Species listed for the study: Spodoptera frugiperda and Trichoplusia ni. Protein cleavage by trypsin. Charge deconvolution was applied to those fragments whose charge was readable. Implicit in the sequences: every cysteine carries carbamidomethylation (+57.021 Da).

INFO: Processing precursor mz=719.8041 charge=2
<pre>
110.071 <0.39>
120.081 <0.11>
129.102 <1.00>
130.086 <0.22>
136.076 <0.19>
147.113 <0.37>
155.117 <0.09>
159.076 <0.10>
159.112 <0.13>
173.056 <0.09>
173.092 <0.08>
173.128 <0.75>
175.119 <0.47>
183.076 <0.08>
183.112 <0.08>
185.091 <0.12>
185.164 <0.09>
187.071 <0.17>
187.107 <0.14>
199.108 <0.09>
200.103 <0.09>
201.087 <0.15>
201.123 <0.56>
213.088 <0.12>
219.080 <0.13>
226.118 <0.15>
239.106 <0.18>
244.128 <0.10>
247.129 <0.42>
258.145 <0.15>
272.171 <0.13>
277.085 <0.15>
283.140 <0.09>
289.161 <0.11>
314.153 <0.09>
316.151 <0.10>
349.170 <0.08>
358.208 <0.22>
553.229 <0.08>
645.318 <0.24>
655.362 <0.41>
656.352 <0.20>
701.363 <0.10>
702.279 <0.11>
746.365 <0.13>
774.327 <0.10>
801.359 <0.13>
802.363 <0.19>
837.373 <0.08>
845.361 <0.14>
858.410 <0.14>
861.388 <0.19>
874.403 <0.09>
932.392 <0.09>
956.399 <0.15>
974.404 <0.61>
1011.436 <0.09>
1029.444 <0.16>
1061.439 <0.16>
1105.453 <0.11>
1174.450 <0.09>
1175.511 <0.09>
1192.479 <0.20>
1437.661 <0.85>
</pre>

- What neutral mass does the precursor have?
  Neutral mass: 1437.594 Da; formula: (m/z − 1.00728) × 2.

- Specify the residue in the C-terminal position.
  Aspartate, symbol D.

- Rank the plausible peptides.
  GDKKDDDAEMSLD
Estimated confidence: firm

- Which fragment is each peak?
  974.404,b9
247.129,y2
1192.479,b11
956.399,b9-H2O
845.361,b8
1105.453,b10
774.327,b7
316.151,y3-H2O
283.140,b3-H2O
173.056,b2
553.229,b10^2